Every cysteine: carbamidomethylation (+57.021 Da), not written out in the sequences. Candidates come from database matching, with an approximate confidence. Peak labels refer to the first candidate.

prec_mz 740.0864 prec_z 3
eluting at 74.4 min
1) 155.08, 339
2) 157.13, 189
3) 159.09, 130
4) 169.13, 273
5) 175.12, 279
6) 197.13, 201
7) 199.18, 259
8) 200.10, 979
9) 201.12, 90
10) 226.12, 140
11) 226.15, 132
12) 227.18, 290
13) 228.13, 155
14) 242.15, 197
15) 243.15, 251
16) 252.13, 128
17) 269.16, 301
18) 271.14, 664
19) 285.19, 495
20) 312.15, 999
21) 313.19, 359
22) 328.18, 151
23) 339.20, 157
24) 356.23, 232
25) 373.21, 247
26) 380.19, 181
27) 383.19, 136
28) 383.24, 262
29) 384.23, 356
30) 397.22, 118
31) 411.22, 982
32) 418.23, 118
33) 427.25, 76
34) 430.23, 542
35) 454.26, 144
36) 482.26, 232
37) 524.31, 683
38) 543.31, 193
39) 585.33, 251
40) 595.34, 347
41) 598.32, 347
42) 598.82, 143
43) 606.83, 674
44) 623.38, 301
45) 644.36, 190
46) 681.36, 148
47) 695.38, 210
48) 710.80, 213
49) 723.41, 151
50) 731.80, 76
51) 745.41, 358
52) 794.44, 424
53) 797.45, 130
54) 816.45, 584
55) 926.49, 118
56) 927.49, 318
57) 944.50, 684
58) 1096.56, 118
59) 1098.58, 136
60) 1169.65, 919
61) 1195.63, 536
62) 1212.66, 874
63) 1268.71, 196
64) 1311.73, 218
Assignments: 312.15 = internal PVD, 411.22 = internal PVDV, 200.10 = b3+, 1212.66 = y11+, 944.50 = y9+, 524.31 = internal PVDVI, 606.83 = y11++, 816.45 = y8+, 430.23 = y4+, 1195.63 = y11-NH3+, 285.19 = a4+, 794.44 = b9+, 313.19 = b4+, 745.41 = y7+, 384.23 = b5+, 598.32 = y11-NH3++, 155.08 = internal GP, 927.49 = y9-NH3+, 269.16 = internal PK[+43.0058], 623.38 = internal PVDVIV, 169.13 = internal PV-CO, 373.21 = y3+, 356.23 = a5+, 1311.73 = y12+, 695.38 = b8+, 197.13 = internal PV, 242.15 = internal GAI, 543.31 = y5+, 644.36 = y6+, 328.18 = internal DVI, 1098.58 = y10-NH3+, 397.22 = internal PK[+43.0058]Q, 926.49 = y9-H2O+, 427.25 = internal VDVI
Rank 1: AGAIAPVDVIVPK[+43.0058]QATTLGPEK (90%)
Modifications: carbamylation on K13
Formula: C99H168N26O31
Calculated monoisotopic mass: 2217.2369 Da
Error: +0.2 ppm
Intensity explained: 67%
Cleavages seen: 14 of 21
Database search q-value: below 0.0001
Species: Dreissena polymorpha
Order taken from the database: A1-A3, P6-D8, P12-K13, P20-K22

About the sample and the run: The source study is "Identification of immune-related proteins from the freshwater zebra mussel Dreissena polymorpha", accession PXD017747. The analysed material came from Dreissena polymorpha. The proteins had been digested by trypsin. Tandem mass spectra were obtained on Q Exactive HF.